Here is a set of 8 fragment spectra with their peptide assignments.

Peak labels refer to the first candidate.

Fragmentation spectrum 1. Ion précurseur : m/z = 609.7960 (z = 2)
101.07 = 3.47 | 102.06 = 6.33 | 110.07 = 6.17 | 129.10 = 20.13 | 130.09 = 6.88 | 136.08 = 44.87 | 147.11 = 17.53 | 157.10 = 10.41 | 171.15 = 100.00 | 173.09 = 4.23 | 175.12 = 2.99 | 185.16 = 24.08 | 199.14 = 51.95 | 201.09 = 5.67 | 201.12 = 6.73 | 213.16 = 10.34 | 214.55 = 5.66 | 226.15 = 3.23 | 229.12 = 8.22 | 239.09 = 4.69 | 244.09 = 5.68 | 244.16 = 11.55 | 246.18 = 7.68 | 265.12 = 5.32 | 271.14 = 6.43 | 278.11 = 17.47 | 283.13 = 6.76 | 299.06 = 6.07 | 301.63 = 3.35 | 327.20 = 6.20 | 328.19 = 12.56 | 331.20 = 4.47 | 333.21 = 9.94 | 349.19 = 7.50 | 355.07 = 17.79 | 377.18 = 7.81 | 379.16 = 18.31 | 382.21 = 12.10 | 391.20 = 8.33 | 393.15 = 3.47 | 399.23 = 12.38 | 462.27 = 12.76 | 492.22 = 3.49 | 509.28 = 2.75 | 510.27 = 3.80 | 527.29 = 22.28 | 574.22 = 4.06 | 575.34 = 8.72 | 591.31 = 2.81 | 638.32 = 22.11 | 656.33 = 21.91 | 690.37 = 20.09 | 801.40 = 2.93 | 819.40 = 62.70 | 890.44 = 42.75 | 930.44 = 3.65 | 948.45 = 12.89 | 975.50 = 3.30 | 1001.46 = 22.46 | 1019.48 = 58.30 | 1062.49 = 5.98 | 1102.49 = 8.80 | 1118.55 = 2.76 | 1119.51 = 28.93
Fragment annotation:
  147.11 y1 +K
  246.18 y2 +V
  333.21 y3 +S
  575.34 y5 +LE
  690.37 y6 +D
  819.40 y7 +E
  948.45 y8 +E
  1062.49 y9 +N
  1119.51 y10 +G
  157.10 b2 +VG
  271.14 b3 +N
  130.09 y1-17
  801.40 y7-18
  930.44 y8-18
  1102.49 y10-17
  129.10 a2
  102.06 E immonium
Candidate: VGNEEDLESVK
Confidence: very high
Modified residues: none
Formula: C50H83N13O22
Protein: Neurosecretory protein VGF (LOC108703510, A0A8J0TUR0)

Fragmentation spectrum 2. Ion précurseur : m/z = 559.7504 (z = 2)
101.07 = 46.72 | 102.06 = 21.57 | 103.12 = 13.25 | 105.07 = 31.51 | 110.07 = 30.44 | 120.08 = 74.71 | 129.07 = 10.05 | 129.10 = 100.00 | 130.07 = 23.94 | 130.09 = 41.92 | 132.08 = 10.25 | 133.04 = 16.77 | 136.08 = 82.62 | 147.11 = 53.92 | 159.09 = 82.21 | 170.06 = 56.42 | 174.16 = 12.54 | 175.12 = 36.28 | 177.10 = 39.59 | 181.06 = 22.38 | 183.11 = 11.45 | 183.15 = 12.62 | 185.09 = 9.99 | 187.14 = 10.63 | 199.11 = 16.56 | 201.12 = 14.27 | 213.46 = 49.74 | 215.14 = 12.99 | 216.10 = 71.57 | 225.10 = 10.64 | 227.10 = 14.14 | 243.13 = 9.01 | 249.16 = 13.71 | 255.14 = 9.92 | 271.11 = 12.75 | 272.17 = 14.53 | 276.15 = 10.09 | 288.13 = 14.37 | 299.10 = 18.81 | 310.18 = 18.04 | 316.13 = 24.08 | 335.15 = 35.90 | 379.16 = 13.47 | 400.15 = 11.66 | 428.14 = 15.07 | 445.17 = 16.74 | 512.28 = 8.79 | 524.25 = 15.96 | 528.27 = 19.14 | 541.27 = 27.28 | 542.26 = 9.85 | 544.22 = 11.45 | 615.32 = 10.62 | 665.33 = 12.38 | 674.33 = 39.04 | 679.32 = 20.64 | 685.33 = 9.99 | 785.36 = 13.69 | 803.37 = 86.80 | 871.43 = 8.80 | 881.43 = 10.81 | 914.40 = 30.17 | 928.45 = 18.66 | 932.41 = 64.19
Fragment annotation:
  175.12 y1 +R
  335.15 y2 +C[Carbamidomethyl]
  674.33 y5 +LPE
  803.37 y6 +E
  932.41 y7 +E
  316.13 b2 +WE
  445.17 b3 +E
  544.22 y4-17
  785.36 y6-18
  914.40 y7-18
  288.13 a2
  102.06 E immonium
  133.04 C(cam) immonium
  159.09 W immonium
Candidate: WEELPEC[Carbamidomethyl]R
Confidence: very high
Modified residues: carbamidomethylation on C7
Formula: C48H71N13O16S
Protein: Complement factor H isoform X1 (cfh.L, A0A1L8GNE2)

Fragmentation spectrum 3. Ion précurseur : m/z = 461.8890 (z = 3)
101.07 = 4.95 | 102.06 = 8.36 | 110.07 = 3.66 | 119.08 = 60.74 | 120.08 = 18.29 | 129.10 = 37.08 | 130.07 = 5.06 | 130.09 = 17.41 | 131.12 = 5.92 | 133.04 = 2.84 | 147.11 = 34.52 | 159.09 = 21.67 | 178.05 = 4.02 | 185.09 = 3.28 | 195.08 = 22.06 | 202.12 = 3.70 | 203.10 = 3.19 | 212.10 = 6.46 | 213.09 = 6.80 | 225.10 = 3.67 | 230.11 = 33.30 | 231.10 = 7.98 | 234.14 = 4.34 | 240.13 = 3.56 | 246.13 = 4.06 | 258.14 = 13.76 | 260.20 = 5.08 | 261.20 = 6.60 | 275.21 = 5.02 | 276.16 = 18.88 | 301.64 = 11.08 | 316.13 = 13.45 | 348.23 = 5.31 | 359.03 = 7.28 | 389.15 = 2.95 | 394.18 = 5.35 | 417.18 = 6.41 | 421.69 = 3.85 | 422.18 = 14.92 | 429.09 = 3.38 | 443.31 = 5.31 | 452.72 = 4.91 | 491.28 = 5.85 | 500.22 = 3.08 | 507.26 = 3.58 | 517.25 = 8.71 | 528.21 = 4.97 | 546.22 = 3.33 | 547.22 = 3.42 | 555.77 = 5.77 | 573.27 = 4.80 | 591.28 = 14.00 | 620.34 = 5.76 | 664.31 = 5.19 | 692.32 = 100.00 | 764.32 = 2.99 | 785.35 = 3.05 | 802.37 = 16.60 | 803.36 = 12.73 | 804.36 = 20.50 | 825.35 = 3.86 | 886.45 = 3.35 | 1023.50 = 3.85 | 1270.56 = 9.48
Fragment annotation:
  147.11 y1 +K
  234.14 y2 +S
  394.18 y3 +C[Carbamidomethyl]
  507.26 y4 +L
  620.34 y5 +L
  886.45 y7 +EH
  1023.50 y8 +H
  555.77 y9(2+) +S
  1270.56 y10 +C[Carbamidomethyl]
  764.32 b6
  129.10 y1-18
  130.09 y1-17
  246.13 a2
  692.32 parent(2+)
  102.06 E immonium
  110.07 H immonium
  133.04 C(cam) immonium
Candidate: LC[Carbamidomethyl]SHEHLLC[Carbamidomethyl]SK
Confidence: high
Modified residues: carbamidomethylation on C2 and carbamidomethylation on C9
Formula: C57H94N18O18S2
Protein: Cochlin (coch.L, A0A1L8FAX6)

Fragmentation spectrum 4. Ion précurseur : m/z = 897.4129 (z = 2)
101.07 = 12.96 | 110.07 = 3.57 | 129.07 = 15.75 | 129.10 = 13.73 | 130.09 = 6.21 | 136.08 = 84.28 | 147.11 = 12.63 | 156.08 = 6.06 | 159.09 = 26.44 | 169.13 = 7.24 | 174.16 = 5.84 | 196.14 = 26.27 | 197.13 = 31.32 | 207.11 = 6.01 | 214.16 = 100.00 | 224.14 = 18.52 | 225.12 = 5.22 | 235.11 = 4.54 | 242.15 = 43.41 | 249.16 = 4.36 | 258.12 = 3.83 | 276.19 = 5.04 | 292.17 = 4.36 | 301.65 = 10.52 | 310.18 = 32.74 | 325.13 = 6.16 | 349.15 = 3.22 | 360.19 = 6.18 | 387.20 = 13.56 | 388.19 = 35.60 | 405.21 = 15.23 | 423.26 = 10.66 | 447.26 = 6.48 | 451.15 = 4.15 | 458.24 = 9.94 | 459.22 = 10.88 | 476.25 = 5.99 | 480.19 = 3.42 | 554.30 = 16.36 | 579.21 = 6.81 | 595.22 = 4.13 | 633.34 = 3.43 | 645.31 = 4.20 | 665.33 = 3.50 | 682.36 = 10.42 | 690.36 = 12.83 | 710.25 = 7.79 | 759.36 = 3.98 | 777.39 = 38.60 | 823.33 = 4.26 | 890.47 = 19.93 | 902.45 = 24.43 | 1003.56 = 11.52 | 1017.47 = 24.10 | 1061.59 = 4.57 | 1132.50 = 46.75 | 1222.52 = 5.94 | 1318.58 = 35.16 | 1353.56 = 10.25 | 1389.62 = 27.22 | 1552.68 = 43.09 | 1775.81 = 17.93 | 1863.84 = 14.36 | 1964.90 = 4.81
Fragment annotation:
  147.11 y1 +K
  310.18 y2 +Y
  423.26 y3 +I
  554.30 y4 +M
  682.36 y5 +Q
  902.45 y7 +GY
  1017.47 y8 +D
  1132.50 y9 +D
  1318.58 y10 +W
  1389.62 y11 +A
  1552.68 y12 +Y
  242.15 b2 +QI
  405.21 b3 +Y
  476.25 b4 +A
  129.10 y1-18
  130.09 y1-17
  292.17 y2-18
  665.33 y5-17
  224.14 b2-18
  225.12 b2-17
  387.20 b3-18
  388.19 b3-17
  458.24 b4-18
  459.22 b4-17
  645.31 b5-17
  1222.52 b10-18
  1353.56 b11-18
  101.07 a1
  214.16 a2
  207.11 internal YA-28
  235.11 internal YA
  258.12 internal AW
  349.15 internal GYQ
  451.15 internal DDGY
  480.19 internal GYQM
  136.08 Y immonium
  159.09 W immonium
Candidate: QIYAWDDGYQMIYK
Confidence: very high
Modified residues: none
Formula: C84H116N18O24S
Protein: Olfactomedin-like protein 3 isoform X1 (olfml3.S, A0A1L8H6G3)

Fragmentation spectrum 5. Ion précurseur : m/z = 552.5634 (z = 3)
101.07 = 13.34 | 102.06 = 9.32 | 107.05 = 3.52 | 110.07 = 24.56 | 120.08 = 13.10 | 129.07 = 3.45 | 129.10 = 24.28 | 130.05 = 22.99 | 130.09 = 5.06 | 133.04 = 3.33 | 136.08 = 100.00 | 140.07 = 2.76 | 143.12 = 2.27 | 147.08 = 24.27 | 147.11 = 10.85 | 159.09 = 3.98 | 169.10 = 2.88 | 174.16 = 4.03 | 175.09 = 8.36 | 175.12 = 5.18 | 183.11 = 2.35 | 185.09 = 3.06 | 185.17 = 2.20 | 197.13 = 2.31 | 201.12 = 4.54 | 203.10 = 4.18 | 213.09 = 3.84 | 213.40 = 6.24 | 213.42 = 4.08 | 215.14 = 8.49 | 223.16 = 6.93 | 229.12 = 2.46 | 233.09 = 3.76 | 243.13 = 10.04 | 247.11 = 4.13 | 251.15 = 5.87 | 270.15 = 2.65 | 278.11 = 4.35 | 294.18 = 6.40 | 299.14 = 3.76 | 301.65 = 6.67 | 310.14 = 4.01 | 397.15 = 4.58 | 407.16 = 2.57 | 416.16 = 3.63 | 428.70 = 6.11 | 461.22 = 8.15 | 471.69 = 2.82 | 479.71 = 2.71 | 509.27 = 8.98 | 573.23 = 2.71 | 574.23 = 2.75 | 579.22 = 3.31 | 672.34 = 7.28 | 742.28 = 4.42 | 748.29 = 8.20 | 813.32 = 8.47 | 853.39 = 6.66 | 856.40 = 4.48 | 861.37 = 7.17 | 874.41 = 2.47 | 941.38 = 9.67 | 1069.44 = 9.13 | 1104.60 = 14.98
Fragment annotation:
  147.08 y1 +Q
  310.14 y2 +Y
  579.22 b4
  742.28 b5 +Y
  813.32 b6 +A
  407.16 b6(2+)
  941.38 b7 +Q
  1069.44 b8 +Q
  129.07 y1-18
  130.05 y1-17
  299.14 a2
  278.11 internal YN
  416.16 internal YDH
  101.07 Q immonium
  110.07 H immonium
  136.08 Y immonium
Candidate: YYDHYAQQYNYQ
Confidence: very high
Modified residues: none
Formula: C77H94N18O24

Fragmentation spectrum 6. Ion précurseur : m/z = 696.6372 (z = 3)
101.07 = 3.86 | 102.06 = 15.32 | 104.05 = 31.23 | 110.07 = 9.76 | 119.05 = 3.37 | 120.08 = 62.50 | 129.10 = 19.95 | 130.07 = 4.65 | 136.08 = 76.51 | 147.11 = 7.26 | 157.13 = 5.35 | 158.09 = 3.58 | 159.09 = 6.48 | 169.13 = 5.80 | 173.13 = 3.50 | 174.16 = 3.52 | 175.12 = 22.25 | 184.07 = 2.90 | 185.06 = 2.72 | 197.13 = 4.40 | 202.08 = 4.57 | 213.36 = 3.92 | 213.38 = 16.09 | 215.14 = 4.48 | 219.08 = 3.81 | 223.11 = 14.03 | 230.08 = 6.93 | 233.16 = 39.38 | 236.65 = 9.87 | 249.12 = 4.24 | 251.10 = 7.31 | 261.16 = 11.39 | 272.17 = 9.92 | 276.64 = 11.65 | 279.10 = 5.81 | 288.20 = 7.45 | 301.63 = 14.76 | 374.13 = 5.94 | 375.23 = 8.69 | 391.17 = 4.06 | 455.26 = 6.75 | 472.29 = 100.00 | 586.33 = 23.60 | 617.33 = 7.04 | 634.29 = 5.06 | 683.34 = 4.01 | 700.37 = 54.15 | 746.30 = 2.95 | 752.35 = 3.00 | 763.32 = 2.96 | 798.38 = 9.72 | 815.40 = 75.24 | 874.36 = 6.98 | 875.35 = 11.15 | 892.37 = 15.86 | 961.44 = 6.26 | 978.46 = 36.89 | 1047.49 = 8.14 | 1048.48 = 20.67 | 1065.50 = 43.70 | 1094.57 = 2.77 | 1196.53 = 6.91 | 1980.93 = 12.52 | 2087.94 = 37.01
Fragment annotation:
  175.12 y1 +R
  288.20 y2 +I
  375.23 y3 +S
  472.29 y4 +P
  236.65 y4(2+)
  586.33 y5 +N
  700.37 y6 +N
  815.40 y7 +D
  978.46 y8 +Y
  1065.50 y9 +S
  1196.53 y10 +M
  261.16 b2 +FL
  634.29 b6
  763.32 b7 +E
  892.37 b8 +E
  158.09 y1-17
  455.26 y4-17
  683.34 y6-17
  798.38 y7-17
  961.44 y8-17
  1047.49 y9-18
  1048.48 y9-17
  746.30 b7-17
  874.36 b8-18
  875.35 b8-17
  233.16 a2
  184.07 internal SN-18
  202.08 internal SN
  219.08 internal MS
  223.11 internal SY-28
  230.08 internal ND
  251.10 internal SY
  279.10 internal YD
  374.13 internal GSND
  102.06 E immonium
  104.05 M immonium
  120.08 F immonium
  136.08 Y immonium
Candidate: FLGSNDEEMSYDNNPSIR
Confidence: very high
Modified residues: none
Formula: C87H130N24O34S

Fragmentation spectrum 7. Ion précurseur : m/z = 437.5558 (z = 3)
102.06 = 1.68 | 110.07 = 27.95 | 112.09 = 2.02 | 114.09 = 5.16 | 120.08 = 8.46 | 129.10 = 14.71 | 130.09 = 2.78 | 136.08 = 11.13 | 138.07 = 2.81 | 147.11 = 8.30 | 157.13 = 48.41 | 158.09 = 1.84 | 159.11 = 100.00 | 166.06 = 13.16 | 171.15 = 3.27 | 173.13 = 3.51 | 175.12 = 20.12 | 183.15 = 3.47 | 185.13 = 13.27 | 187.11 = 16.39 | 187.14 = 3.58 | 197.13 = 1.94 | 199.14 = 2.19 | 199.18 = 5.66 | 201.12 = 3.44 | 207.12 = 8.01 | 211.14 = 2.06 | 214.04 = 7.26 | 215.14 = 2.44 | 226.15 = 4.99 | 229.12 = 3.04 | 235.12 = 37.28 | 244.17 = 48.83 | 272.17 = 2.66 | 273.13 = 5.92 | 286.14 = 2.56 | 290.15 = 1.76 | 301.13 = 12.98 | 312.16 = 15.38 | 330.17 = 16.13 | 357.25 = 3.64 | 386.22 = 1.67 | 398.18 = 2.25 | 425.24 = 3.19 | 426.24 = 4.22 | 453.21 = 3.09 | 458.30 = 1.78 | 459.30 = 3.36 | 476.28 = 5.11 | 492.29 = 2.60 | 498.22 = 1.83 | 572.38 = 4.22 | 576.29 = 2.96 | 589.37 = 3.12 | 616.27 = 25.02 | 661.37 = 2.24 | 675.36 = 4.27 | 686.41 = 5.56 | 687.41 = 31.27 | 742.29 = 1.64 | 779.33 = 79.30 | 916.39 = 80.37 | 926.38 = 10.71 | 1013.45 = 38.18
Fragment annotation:
  175.12 y1 +R
  290.15 y2 +D
  453.21 y3 +Y
  616.27 y4 +Y
  779.33 y5 +Y
  916.39 y6 +H
  1013.45 y7 +P
  185.13 b2 +AL
  158.09 y1-17
  498.22 y7-18(2+)
  157.13 a2
  183.15 internal IP-28
  207.12 internal PH-28
  211.14 internal IP
  235.12 internal PH
  273.13 internal HY-28
  301.13 internal HY
  398.18 internal PHY
  110.07 H immonium
  112.09 R-17 immonium
  136.08 Y immonium
Candidate: ALIPHYYYDR
Confidence: very high
Modified residues: none
Formula: C63H87N15O16
Protein: Tissue factor pathway inhibitor (tfpi2.L, A0A1L8FVT1)

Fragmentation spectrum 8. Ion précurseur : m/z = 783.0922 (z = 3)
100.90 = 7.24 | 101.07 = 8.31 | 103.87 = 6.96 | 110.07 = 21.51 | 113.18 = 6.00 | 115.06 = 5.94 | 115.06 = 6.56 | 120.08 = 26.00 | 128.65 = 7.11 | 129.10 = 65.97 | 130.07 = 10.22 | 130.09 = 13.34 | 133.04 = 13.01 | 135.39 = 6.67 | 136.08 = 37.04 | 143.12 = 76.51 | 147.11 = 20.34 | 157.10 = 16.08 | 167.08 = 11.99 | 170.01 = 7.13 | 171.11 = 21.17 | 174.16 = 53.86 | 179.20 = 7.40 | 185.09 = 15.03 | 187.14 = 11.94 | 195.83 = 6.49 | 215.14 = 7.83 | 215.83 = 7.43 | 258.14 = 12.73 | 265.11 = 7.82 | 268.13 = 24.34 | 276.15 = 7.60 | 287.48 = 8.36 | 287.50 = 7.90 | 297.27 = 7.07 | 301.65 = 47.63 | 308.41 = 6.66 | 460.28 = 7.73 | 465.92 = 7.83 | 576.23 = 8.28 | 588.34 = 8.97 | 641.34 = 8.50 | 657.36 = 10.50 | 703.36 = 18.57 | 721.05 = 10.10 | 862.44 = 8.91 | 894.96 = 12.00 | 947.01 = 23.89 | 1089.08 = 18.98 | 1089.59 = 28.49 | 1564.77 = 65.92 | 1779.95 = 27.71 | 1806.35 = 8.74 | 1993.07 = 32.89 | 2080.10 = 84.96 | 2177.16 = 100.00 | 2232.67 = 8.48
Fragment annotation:
  147.11 y1 +K
  276.15 y2 +E
  460.28 y4 +AI
  588.34 y5 +Q
  1993.07 y17
  2080.10 y18 +S
  2177.16 y19 +P
  1089.08 y19(2+)
  171.11 b2 +GL
  129.10 y1-18
  130.09 y1-17
  258.14 y2-18
  143.12 a2
  101.07 Q immonium
  110.07 H immonium
  1089.59 y19(2+) isotope
Candidate: GLPSTLNELHLDNNKIQAIEK
Confidence: high
Modified residues: none
Formula: C102H171N29O34
Protein: Biglycan (bgn, Q9IB75)

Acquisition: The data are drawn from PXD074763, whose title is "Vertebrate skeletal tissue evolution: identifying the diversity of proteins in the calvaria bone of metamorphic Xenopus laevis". organism=Xenopus laevis. The study characterises the protein composition of calvaria (frontoparietal) bone from metamorphic Xenopus laevis tadpoles, to compare variation between sister proteins produced by gene duplication. Bone matrix proteins were extracted sequentially with guanidine (E1) and then EDTA (E2) and analysed by shotgun proteomics. The peptides come from proteins digested with trypsin. Measured on Q Exactive HF-X. Note that fragments of known charge are reported as if singly charged.